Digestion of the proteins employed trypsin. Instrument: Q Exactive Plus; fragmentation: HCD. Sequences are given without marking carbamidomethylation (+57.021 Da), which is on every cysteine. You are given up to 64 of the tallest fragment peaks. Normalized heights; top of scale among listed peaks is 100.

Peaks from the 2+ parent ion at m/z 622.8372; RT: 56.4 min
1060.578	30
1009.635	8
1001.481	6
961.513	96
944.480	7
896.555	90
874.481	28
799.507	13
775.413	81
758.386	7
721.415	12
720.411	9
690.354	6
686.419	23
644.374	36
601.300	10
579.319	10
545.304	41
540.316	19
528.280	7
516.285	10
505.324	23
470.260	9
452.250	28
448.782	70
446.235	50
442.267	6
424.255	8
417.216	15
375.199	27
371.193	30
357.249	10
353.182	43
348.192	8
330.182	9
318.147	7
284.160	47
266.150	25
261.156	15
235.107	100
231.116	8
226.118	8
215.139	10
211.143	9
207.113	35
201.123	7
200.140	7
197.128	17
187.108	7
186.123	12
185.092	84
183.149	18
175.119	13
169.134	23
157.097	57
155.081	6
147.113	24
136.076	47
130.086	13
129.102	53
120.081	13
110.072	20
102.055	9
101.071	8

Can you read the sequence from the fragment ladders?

Precursor at m/z 622.8372 and 2+, hence neutral mass 1243.660 Da.

y ions read from the C-terminal end; the starting point is water plus a proton (19.018):
y1 147.113: +128.095 = K
y2 261.156: +114.043 = N
y3 375.199: +114.043 = N
y4 446.235: +71.036 = A
y5 545.304: +99.069 = V
y6 644.374: +99.070 = V
y7 775.413: +131.039 = M
y8 874.481: +99.068 = V
y9 961.513: +87.032 = S
y10 1060.578: +99.065 = V
How far from the last y ion to MH+? 184.09 = a gap, perhaps P + S

b series, N-terminal end first, starting from the mass of a proton (1.007):
b2 185.092: +184.085 = a gap, perhaps P + S
b3 284.160: +99.068 = V
b4 371.193: +87.033 = S
b5 470.260: +99.067 = V
b6 601.300: +131.040 = M

Putting the steps together: {184.085}VSVMVVANNK. This is not a full sequence.

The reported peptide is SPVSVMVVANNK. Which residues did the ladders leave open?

184.085 = SP (calculated 184.085)
Whole peptide: calculated 1243.659 Da, measured 1243.660.

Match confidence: high
Interpreted peaks: {"y1": 147.113, "y2": 261.156, "y3": 375.199, "y4": 446.235, "y5": 545.304, "y6": 644.374, "y7": 775.413, "y8": 874.481, "y9": 961.513, "y10": 1060.578, "y11++": 579.319, "b2": 185.092, "b3": 284.160, "b4": 371.193, "b5": 470.260, "b6": 601.300, "y1-H2O": 129.102, "y1-NH3": 130.086, "y5-NH3": 528.280, "y7-NH3": 758.386, "y9-NH3": 944.480, "b3-H2O": 266.150, "b4-H2O": 353.182, "b5-H2O": 452.250, "a2": 157.097, "a5": 442.267, "int. PV-CO": 169.134, "int. VS": 187.108, "int. PV": 197.128, "int. VM": 231.116, "int. SVM": 318.147, "int. VMV": 330.182, "int. VSVM": 417.216}
Probably co-isolated: YALPISNKPIK, 2+, precursor 622.37. Ions: b2 235.107, b3 348.192, y3 357.249, y6 686.419, y7 799.507, y8 896.555, y9 1009.635